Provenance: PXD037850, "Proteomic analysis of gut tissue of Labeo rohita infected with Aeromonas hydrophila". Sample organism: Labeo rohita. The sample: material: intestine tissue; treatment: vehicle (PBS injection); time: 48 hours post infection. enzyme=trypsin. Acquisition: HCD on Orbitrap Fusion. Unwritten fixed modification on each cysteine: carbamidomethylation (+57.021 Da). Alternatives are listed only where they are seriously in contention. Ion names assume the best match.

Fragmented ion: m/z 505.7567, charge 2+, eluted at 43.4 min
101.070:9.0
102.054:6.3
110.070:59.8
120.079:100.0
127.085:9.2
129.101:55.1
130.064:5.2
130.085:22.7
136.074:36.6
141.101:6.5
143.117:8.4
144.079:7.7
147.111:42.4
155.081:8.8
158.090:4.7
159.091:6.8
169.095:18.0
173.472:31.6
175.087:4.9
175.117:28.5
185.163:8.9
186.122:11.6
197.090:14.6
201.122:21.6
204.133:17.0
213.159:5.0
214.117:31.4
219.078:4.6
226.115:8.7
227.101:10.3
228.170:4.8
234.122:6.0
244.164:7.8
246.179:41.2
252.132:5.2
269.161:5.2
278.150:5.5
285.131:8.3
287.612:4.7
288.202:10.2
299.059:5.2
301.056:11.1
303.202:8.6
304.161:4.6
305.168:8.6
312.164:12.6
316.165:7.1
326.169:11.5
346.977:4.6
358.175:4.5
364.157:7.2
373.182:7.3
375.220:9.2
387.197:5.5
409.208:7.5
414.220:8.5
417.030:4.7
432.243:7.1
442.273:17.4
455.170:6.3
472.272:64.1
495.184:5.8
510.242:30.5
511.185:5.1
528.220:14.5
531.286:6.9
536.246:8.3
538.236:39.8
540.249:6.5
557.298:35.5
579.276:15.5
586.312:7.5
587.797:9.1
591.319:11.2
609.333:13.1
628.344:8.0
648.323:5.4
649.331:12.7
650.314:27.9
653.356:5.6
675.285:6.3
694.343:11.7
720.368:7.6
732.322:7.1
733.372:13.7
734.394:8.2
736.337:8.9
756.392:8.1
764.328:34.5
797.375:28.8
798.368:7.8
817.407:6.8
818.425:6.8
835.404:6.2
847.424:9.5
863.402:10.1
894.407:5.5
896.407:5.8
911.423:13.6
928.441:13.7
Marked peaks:
ion	m/z
immonium F	120.079
y1-H2O	129.101
y1	147.111
b2	214.117
y7	797.375
y6	650.314
y1-NH3	130.085
y2	204.133
y5	579.276
b2-NH3	197.090
y8	911.423
a2	186.122
y8-CH4SO	847.424
y3	303.202
y6-CH4SO	586.312
y4	432.243
immonium E	102.054
int. FAM(ox)E	495.184
Sequence: VNFAM(ox)EVGK (highly likely, 90%)
PTMs: oxidation on M5 | Calculated monoisotopic mass: 1009.4903 Da | Cleavages seen: 8 of 8 | Species: Labeo rohita | Precursor neutral mass: 1009.499 Da